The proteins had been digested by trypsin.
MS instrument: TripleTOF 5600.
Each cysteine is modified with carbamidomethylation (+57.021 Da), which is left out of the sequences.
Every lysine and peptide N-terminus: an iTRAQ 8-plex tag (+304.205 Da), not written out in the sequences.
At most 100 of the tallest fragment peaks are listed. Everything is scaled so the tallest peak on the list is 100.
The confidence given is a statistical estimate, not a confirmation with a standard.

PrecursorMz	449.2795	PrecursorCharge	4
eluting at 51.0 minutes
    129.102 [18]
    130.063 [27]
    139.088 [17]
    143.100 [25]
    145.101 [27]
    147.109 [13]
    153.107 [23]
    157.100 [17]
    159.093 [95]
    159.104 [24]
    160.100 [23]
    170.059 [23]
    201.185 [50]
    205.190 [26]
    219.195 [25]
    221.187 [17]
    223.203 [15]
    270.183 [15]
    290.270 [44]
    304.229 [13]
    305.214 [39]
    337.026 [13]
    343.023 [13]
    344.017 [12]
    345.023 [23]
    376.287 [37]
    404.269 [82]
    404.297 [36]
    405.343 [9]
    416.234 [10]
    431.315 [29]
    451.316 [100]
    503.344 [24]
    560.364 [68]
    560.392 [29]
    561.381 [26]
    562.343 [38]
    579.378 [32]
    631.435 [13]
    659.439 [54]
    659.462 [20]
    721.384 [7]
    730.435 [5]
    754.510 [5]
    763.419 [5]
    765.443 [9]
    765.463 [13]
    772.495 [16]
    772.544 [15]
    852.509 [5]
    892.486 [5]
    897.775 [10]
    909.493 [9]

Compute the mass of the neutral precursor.
From (m/z − 1.00728) × 4 we get 1793.089 Da.

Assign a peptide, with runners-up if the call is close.
VVGVLLGSWQK
ID confidence: high

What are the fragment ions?
159.093 imm(W)
376.287 a1
451.316 y1
503.344 b2
560.364 b3
562.343 y2-NH3
579.378 y2
659.439 b4
754.510 b5-H2O
765.463 y3
892.486 y5-NH3
909.493 y5

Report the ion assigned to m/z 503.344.
m/z: 503.344 | Ion: b2 | Description: the first 2 residues (VV), charge 1+

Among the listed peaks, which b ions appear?
b2, b3 and b4.

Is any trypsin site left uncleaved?
No site was missed.